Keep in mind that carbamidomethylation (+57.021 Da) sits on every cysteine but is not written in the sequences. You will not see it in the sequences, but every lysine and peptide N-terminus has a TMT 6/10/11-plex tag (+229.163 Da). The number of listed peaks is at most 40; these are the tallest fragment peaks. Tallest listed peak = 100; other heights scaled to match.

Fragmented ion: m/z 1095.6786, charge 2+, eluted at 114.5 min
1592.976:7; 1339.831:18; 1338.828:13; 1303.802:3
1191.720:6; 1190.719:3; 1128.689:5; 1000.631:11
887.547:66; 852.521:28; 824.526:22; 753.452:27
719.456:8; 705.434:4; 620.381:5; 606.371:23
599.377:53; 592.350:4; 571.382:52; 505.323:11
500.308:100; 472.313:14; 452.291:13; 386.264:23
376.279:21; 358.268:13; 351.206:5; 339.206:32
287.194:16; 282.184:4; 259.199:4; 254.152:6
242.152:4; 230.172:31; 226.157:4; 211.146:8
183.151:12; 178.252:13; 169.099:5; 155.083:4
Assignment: GVNVPGVPIQLPAITEK
Probability: 99%
Formula: C95[13C]8H174N22[15N]2O27
Calculated mass: 2189.3189 Da
Mass error: +10.8 ppm
Intensity explained: 95%
Bond coverage: 13 of 16
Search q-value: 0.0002
Protein match: Pyruvate kinase (Dhaf_2755, B8FWG8)
Location: 156-172
Protein's organism: Desulfitobacterium hafniense
Marked peaks:
1592.976:7 unknown; 1339.831:18 y10 isotope; 1338.828:13 y10; 1303.802:3 b11
1191.720:6 unknown; 1190.719:3 b10; 1128.689:5 y8; 1000.631:11 y7
887.547:66 y6; 852.521:28 b7; 824.526:22 a7; 753.452:27 b6
719.456:8 y4; 705.434:4 unknown; 620.381:5 internal PIQLPA; 606.371:23 y3
599.377:53 b4; 592.350:4 internal PGVPIQ; 571.382:52 a4; 505.323:11 y2
500.308:100 b3; 472.313:14 a3; 452.291:13 internal PIQL; 386.264:23 b2
376.279:21 y1; 358.268:13 a2; 351.206:5 internal PGVP; 339.206:32 internal PIQ
287.194:16 b1; 282.184:4 internal LPA; 259.199:4 a1; 254.152:6 internal VPG
242.152:4 internal IQ; 230.172:31 tag ion; 226.157:4 unknown; 211.146:8 internal PI
183.151:12 internal PI-28; 178.252:13 unknown; 169.099:5 internal PA; 155.083:4 internal PG

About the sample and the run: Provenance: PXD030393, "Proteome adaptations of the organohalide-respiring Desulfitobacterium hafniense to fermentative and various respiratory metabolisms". Taxonomy: Desulfitobacterium hafniense DCB-2. Conditions of this sample: strain: DCB-2; material: cells; extract: OFF-Gel peptide fraction; fraction: 07. Digest: trypsin. Instrument = Orbitrap Fusion Lumos; fragmentation = HCD.